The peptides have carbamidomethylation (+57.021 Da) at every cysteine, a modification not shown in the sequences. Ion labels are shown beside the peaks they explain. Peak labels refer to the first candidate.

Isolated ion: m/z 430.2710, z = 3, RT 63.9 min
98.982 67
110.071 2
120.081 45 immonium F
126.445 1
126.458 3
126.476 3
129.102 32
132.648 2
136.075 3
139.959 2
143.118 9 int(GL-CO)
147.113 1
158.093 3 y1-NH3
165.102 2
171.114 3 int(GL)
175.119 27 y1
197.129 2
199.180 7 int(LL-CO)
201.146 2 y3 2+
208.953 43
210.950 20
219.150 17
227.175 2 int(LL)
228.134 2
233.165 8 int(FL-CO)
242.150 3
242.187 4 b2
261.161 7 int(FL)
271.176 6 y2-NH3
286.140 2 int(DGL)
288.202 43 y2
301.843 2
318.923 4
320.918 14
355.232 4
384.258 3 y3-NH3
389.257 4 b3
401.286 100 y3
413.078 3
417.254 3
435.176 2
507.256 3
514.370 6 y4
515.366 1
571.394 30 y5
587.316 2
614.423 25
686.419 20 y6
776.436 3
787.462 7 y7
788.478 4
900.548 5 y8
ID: IKFLTDGLLIR - 99%
Bonds covered: 9 of 10
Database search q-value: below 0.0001
Protein match: RNA helicase (SMACR_06726, A0A8S8ZT59)
Protein's organism: Sordaria macrospora
Observed mass: 1287.791 Da
Stretches of unproven order: I1-K2

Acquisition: The sample was prepared from Sordaria macrospora. Sample conditions: strain: R19027 (wild type); genotype: wild type; genome: PRJNA391581; material: mycelium; time: 7 days; medium: BMM liquid medium; method: trypsin digestion, pH 8. Proteolysis: trypsin.